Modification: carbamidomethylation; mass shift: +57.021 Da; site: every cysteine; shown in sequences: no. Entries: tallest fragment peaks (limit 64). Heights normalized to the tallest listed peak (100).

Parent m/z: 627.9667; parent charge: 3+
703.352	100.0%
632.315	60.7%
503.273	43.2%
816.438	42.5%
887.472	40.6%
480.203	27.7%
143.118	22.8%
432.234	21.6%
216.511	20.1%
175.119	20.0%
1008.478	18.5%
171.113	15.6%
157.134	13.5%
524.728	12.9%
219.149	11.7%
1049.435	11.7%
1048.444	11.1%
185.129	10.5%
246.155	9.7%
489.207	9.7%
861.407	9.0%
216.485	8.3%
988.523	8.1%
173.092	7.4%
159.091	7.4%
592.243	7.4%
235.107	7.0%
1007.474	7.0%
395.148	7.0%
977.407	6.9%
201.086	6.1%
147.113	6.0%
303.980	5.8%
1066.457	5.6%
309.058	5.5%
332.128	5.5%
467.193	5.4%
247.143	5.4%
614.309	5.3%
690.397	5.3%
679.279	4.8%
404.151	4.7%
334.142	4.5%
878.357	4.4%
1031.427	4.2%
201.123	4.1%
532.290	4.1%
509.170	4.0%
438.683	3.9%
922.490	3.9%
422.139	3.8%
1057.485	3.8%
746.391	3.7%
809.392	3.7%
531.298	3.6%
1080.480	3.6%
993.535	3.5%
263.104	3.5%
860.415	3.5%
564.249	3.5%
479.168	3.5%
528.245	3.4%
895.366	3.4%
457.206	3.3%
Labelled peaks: no assignments
Potential peptides: unassigned

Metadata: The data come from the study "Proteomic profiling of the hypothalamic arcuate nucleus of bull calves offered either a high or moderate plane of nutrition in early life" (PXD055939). This one is from Bos taurus. Tissue homogenised with beads, protein extracted and digested with the PreOmics iST kit; peptides in 3% acetonitrile/0.1% formic acid analysed by label-free nanoLC-MS/MS on an M-Class UPLC coupled to a Q Exactive HF-X; MaxQuant/Andromeda search. Recorded for this sample: material: hypothalamic arcuate nucleus. Proteins were digested with trypsin. The fragmentation method was HCD.